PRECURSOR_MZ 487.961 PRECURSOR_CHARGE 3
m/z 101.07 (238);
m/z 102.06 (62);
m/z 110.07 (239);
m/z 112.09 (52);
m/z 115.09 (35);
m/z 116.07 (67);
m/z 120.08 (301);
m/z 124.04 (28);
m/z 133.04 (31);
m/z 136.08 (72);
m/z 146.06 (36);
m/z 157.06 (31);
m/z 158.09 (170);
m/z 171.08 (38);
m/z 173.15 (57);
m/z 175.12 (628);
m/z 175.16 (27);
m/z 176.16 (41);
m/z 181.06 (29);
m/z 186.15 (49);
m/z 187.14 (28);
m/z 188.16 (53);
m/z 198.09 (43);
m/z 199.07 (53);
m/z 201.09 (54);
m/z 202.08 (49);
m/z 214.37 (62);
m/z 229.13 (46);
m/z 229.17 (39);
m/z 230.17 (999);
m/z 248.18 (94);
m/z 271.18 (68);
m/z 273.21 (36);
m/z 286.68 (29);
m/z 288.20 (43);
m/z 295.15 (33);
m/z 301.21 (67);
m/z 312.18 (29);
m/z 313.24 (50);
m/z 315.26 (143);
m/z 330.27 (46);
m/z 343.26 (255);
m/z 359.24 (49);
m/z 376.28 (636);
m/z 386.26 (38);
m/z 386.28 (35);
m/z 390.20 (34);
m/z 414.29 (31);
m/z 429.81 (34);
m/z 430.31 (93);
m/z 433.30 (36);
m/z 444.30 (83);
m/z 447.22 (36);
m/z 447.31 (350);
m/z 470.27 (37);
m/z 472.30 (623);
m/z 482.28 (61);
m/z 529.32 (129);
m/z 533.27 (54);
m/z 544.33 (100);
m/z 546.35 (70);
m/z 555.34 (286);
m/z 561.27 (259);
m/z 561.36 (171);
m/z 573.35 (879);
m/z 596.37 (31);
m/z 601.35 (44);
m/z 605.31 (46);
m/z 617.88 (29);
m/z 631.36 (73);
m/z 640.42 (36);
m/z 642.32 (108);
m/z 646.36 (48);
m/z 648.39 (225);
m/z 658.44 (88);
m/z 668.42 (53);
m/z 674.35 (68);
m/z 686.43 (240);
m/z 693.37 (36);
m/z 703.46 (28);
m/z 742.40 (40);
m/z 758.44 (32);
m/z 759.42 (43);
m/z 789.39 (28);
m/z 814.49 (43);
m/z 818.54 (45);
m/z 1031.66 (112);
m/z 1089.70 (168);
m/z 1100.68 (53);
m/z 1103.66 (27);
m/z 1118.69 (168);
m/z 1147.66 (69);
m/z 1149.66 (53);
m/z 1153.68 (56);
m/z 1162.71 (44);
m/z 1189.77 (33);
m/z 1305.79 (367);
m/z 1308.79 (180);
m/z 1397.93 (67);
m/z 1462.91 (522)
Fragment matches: 376.28 y1, 447.31 y2, 561.36 y3, 648.39 y4, 343.26 b1, 472.30 b2, 573.35 b3, 686.43 b4, 814.49 b5, 544.33 y3-NH3, 631.36 y4-NH3, 758.44 y5-H2O, 759.42 y5-NH3, 555.34 b3-H2O, 668.42 b4-H2O, 315.26 a1, 444.30 a2, 658.44 a4, 482.28 precursor-NH3^3, 101.07 Q immonium, 102.06 E immonium, 230.17 tag ion
Candidate sequences:
1) (+229.16)-IETLQSNAK(+229.16) (99%)
Modified residues: a TMT 6/10/11-plex tag on the N-terminus and a TMT 6/10/11-plex tag on K9
Formula: C58[13C]8H114N14[15N]2O20
Intensity explained: 47%
Bonds covered: 8 of 8
From protein: GRIP and coiled-coil domain-containing protein 2 (GCC2, Q8IWJ2)
Location: 1075-1083
Species: Homo sapiens
Residues whose order the peaks leave open: none

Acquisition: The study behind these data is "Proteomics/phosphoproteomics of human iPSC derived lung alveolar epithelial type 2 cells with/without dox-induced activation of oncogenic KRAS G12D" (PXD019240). Sample organism: Homo sapiens. Recorded for this sample: strain: iPSC line with NKX2-1 GFP and SFTPC tdTomato reporters; material: iPSC-derived alveolar epithelial type 2 cells; genotype: doxycycline-inducible KRAS G12D in AAVS1; extract: whole proteome; tmt mix: doxycycline vs vehicle. Digest: trypsin. The peptides were measured on Q Exactive HF-X. Fragment m/z values are singly charged equivalents where a charge could be assigned, and as recorded otherwise.